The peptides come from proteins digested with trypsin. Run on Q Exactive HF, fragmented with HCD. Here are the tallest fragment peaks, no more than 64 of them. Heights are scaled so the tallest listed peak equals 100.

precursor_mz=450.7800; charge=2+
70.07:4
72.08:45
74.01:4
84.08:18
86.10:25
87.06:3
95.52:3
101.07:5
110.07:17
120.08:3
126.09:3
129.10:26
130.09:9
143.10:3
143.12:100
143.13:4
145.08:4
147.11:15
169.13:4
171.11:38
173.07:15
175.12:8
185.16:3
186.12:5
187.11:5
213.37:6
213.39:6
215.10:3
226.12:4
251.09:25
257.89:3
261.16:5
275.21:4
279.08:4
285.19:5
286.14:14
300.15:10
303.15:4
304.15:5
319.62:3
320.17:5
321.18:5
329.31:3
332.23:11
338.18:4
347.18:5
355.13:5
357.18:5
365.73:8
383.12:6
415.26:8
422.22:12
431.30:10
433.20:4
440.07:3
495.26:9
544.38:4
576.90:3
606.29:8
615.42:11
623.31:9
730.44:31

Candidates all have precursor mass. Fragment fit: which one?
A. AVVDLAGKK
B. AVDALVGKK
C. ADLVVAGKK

B fits best.

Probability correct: 99%
Fragment matches: imm V at 72.08; imm K-NH3 at 84.08; imm L/I at 86.10; y(1)-H2O at 129.10; y(1)-NH3 at 130.09; a(2) at 143.12; y(1) at 147.11; b(2) at 171.11; int(GK) at 186.12; int(VD-CO) at 187.11; int(VD) at 215.10; y(2) at 275.21; int(VGK) at 285.19; b(3) at 286.14; int(DAL) at 300.15; y(3) at 332.23; b(4) at 357.18; y(7)(2+) at 365.73; y(8)(2+) at 415.26; y(4) at 431.30; y(5) at 544.38; y(6) at 615.42; y(7) at 730.44